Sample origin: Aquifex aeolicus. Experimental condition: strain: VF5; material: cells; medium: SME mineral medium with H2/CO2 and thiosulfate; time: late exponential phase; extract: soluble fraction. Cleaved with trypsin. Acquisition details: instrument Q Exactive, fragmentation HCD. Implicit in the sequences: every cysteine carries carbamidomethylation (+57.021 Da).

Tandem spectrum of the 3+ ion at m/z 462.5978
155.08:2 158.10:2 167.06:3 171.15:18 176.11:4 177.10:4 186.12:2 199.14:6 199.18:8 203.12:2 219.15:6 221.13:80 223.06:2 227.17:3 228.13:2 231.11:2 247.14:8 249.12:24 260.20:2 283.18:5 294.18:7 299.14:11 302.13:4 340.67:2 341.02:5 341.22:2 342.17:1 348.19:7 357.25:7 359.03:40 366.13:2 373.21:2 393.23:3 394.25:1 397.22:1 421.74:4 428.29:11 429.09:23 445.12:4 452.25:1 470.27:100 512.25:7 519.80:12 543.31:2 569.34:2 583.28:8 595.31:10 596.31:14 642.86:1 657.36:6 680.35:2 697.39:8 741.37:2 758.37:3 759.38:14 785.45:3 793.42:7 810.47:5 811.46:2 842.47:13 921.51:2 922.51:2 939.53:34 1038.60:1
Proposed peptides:
  TFVVPGKNDAPLK (prob. 99%)
Mods: none | Molecular formula: C64H104N16O18 | Calculated mass: 1384.7715 Da | Precursor error: +0.1 ppm | Share of listed intensity explained: 64% | Backbone bonds with an ion: 11 of 12 | Protein: Metallophosphoesterase TT1561-like domain-containing protein (aq_1956, O67769) | Location: 92-104 | Protein's organism: Aquifex aeolicus
Peaks accounted for:
155.08	int. PG
171.15	int. VV-CO
186.12	int. GK
199.14	int. VV
219.15	int. FV-CO
221.13	a2
231.11	b2-H2O
247.14	int. FV
249.12	b2
260.20	y2
283.18	int. PGK
348.19	b3
357.25	y3
393.23	y7²⁺
397.22	int. PGKN
421.74	y8²⁺
428.29	y4
470.27	y9²⁺
512.25	int. PGKND
519.80	y10²⁺
543.31	y5
569.34	y11²⁺
642.86	y12²⁺
657.36	y6
785.45	y7
842.47	y8
921.51	y9-H2O
922.51	y9-NH3
939.53	y9
1038.60	y10